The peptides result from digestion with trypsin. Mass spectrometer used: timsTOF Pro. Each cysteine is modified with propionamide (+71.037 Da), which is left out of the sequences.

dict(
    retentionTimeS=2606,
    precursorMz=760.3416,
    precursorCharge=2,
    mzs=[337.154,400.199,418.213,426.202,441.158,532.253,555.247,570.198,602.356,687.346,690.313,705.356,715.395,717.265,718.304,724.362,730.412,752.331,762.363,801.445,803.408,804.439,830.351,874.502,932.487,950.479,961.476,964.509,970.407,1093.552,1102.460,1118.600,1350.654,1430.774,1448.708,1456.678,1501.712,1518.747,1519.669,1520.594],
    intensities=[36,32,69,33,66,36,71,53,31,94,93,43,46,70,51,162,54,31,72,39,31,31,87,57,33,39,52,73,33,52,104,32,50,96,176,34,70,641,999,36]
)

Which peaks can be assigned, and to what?
337.154: y6-NH3(2+)
400.199: y3-H2O
418.213: y3
441.158: b4
532.253: y4
570.198: b5
690.313: y6
717.265: b6
803.408: y7
830.351: b7
950.479: y8
970.407: b9-H2O
1102.460: b10
1519.669: parent

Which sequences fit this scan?
HGMDEFISANPCK [confident]

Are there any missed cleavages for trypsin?
There are none.

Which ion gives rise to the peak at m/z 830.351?
Ion: b7. m/z: 830.351. Corresponds to the first 7 residues (HGMDEFI), charge 1+.

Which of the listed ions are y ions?
y3, y4, y6, y7 and y8.

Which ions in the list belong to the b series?
b4, b5, b6, b7 and b10.